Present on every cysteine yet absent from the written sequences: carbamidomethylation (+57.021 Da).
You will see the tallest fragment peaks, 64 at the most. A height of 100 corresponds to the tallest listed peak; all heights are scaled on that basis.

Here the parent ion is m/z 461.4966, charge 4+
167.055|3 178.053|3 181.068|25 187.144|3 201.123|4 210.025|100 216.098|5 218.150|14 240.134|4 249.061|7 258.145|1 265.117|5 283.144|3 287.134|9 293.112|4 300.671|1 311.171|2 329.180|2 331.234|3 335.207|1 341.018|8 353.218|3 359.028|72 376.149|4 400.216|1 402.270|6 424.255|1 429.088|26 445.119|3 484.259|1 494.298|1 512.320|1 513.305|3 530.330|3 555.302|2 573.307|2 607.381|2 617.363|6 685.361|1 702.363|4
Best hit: EKLMAFYETISQAIKA - 90%
Modifications: none
Matched intensity: 16%
Cleavages seen: 7 of 15
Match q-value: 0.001
Protein: Apolipoprotein A-I (APOA1, B5XBH3)
Species: Salmo salar
Measured neutral mass: 1841.957 Da
Residues whose order the peaks leave open: E1-K2, L3-A5, F6-I10, K15-A16
Ions assigned: 201.123: y2-NH3, 218.150: y2, 240.134: b2-H2O, 258.145: b2, 300.671: y6-NH3 2+, 331.234: y3, 353.218: b3-H2O, 402.270: y4, 484.259: b4-H2O, 513.305: y5-NH3, 530.330: y5, 555.302: b5-H2O, 573.307: b5, 617.363: y6, 702.363: b6-H2O

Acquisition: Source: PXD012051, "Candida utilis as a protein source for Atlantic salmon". The sample originates from Salmo salar. Conditions of this sample: material: blood plasma. Enzyme: trypsin. Recorded on Q Exactive.